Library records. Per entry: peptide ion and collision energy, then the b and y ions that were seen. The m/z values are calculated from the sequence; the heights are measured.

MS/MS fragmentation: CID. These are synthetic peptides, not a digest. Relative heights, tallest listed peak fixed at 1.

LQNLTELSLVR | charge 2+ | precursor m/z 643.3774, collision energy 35
242.150 0.220 (b2),
274.187 0.070 (y2),
356.193 0.160 (b3),
358.719 0.020 (y6++),
387.271 0.130 (y3),
469.277 0.200 (b4),
474.303 0.330 (y4),
570.325 0.080 (b5),
586.835 0.070 (y10++),
587.388 0.260 (y5),
699.367 0.070 (b6),
716.430 0.290 (y6),
812.451 0.110 (b7),
817.478 0.850 (y7),
899.483 0.060 (b8),
930.562 0.200 (y8),
1012.567 0.040 (b9),
1044.605 1.000 (y9),
1111.636 0.080 (b10)

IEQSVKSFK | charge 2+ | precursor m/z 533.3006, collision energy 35
243.134 0.323 (b2),
294.181 0.065 (y2),
371.193 0.129 (b3),
381.213 0.323 (y3),
386.714 0.032 (b7++),
412.237 0.742 (y7++),
458.225 0.097 (b4),
460.248 0.161 (b8++),
476.759 0.742 (y8++),
509.308 0.548 (y4),
557.293 0.097 (b5),
608.377 0.161 (y5),
685.388 0.258 (b6),
695.409 0.677 (y6),
772.420 0.097 (b7),
823.467 1.000 (y7),
919.488 0.226 (b8),
952.510 0.161 (y8)

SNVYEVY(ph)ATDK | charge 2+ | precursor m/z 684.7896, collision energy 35
202.082 0.130 (b2),
262.140 0.030 (y2),
301.151 0.330 (b3),
339.131 0.010 (y5++),
363.187 0.050 (y3),
434.225 0.090 (y4),
464.214 0.170 (b4),
534.718 0.040 (y8++),
584.252 0.170 (y9++),
593.257 0.150 (b5),
641.274 0.050 (y10++),
677.254 0.360 (y5),
692.325 0.030 (b6),
776.323 0.390 (y6),
905.365 0.370 (y7),
935.355 0.070 (b7),
1006.392 0.040 (b8),
1068.429 1.000 (y8),
1107.439 0.050 (b9),
1167.497 0.190 (y9),
1222.466 0.040 (b10)

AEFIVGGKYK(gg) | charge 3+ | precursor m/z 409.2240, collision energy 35
201.087 0.170 (b2),
261.156 0.070 (y1),
276.661 0.020 (y3++),
305.171 0.030 (y4++),
333.682 0.130 (y5++),
348.155 0.040 (b3),
383.216 0.080 (y6++),
439.758 0.080 (y7++),
461.239 0.080 (b4),
513.293 1.000 (y8++),
552.314 0.020 (y3),
560.308 0.020 (b5),
577.814 0.030 (y9++),
609.336 0.030 (y4),
666.357 0.140 (y5),
765.425 0.120 (y6)

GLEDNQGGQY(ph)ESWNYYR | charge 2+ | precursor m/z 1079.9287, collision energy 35
338.182 0.160 (y2),
415.182 0.030 (b4),
501.246 0.290 (y3),
529.225 0.070 (b5),
615.289 0.550 (y4),
630.740 0.040 (y8++),
657.284 0.150 (b6),
714.305 0.250 (b7),
723.280 0.030 (y10++),
751.790 0.030 (y11++),
771.327 0.090 (b8),
801.368 0.420 (y5),
815.820 0.060 (y12++),
872.841 0.250 (y13++),
888.400 0.690 (y6),
899.385 0.090 (b9),
930.355 0.240 (y14++),
994.876 0.220 (y15++),
1017.442 0.730 (y7),
1051.418 0.130 (y16++),
1142.415 0.100 (b10),
1260.472 0.550 (y8),
1271.458 0.220 (b11),
1358.490 0.090 (b12),
1388.531 0.020 (y9),
1445.552 0.670 (y10),
1502.574 1.000 (y11),
1544.569 0.130 (b13),
1630.632 0.010 (y12),
1658.612 0.140 (b14),
1744.675 0.020 (y13),
1821.675 0.110 (b15),
1859.702 0.020 (y14),
1984.739 0.140 (b16)

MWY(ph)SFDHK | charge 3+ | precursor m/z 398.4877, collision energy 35
142.589 0.070 (y2++),
147.113 0.040 (y1),
200.103 0.010 (y3++),
273.637 0.020 (y4++),
284.172 0.110 (y2),
317.153 0.010 (y5++),
318.127 0.120 (b2),
438.668 0.520 (y6++),
524.175 0.140 (b7++),
531.708 1.000 (y7++),
546.267 0.030 (y4),
633.299 0.030 (y5),
648.189 0.030 (b4),
876.329 0.010 (y6),
910.284 0.020 (b6)

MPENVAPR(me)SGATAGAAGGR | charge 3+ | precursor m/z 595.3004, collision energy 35
180.603 0.035 (y4++),
229.101 0.035 (b2),
289.162 0.035 (y3),
358.143 0.105 (b3),
360.199 0.053 (y4),
431.236 0.035 (y5),
455.234 0.053 (b8++),
472.186 0.053 (b4),
488.258 0.193 (y6),
523.279 0.035 (y12++),
527.261 0.035 (b10++),
559.295 0.088 (y7),
562.779 0.105 (b11++),
571.254 0.579 (b5),
607.323 0.842 (y14++),
613.303 0.053 (b12++),
642.292 0.070 (b6),
648.822 0.053 (b13++),
656.858 0.228 (y15++),
660.342 0.053 (y8),
677.333 0.018 (b14++),
712.851 0.018 (b15++),
713.879 0.386 (y16++),
748.370 0.035 (b16++),
778.400 0.790 (y17++),
788.401 0.018 (y10),
826.927 1.000 (y18++),
875.433 0.018 (y11)

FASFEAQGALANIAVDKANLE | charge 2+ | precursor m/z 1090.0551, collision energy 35
375.187 0.020 (y3),
446.225 0.020 (y4),
543.793 0.020 (y10++),
574.320 0.110 (y5),
582.256 0.040 (b5),
635.854 0.040 (y12++),
653.293 0.050 (b6),
671.372 0.020 (y13++),
689.346 0.330 (y6),
763.912 0.060 (y15++),
781.352 0.100 (b7),
788.415 0.270 (y7),
799.431 0.020 (y16++),
838.373 0.050 (b8),
859.452 0.520 (y8),
863.952 0.030 (y17++),
867.446 0.020 (b17++),
902.965 0.040 (b18++),
909.410 0.110 (b9),
937.486 0.100 (y18++),
959.987 0.360 (b19++),
972.536 0.210 (y9),
981.002 0.050 (y19++),
1016.529 1.000 (b20++),
1022.494 0.150 (b10),
1093.531 0.040 (b11),
1157.616 0.410 (y11),
1207.574 0.080 (b12),
1270.700 0.260 (y12),
1320.658 0.300 (b13),
1341.737 0.100 (y13),
1391.695 0.120 (b14),
1398.759 0.330 (y14),
1490.764 0.160 (b15),
1526.817 0.080 (y15),
1597.854 0.120 (y16),
1605.791 0.070 (b16),
1726.897 0.030 (y17),
1733.886 0.030 (b17),
1804.923 0.080 (b18)

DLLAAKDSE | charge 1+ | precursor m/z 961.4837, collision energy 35
342.202 0.110 (b3),
413.239 0.160 (b4),
478.214 0.360 (y4),
484.277 0.430 (b5),
549.251 0.410 (y5),
612.372 0.100 (b6),
620.289 0.320 (y6),
727.398 1.000 (b7),
733.373 0.240 (y7),
814.430 0.560 (b8),
846.457 0.490 (y8)